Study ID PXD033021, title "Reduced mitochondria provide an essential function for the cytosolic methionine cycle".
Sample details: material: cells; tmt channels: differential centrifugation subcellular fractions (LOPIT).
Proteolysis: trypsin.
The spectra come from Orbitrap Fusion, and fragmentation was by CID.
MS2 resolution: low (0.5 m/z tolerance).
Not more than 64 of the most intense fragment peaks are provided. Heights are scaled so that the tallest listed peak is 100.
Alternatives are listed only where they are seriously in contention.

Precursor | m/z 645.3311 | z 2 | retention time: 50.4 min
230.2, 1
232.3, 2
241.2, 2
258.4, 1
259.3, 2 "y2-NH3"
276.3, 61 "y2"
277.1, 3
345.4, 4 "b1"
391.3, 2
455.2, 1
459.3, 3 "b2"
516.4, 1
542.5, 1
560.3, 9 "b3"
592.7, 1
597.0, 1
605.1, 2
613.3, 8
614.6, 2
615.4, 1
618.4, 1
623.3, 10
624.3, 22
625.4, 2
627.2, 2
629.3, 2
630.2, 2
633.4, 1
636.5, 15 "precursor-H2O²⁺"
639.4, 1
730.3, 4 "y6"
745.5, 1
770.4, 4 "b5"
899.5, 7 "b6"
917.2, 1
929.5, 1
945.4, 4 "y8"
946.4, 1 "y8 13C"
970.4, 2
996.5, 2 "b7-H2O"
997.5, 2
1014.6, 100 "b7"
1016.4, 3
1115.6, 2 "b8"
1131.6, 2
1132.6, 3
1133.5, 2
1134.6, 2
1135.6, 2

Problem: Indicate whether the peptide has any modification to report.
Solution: Yes. Reportable: a TMT 6/10/11-plex tag on the N-terminus.

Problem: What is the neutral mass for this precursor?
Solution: Computed: 1288.648 Da. Method: (m/z − 1.00728) × 2.

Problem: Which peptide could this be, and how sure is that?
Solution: (+229.16)-DNTPIEDTR
Confidence: 99%

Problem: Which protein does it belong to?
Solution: Right handed beta helix domain-containing protein (PAPYR_5482, A0ABQ8ULA3), residues 1053 to 1061.

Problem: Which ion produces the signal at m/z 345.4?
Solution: m/z 345.4 represents b1, namely the first residue (D), charge 1+.

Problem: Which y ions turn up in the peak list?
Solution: y2, y6 and y8.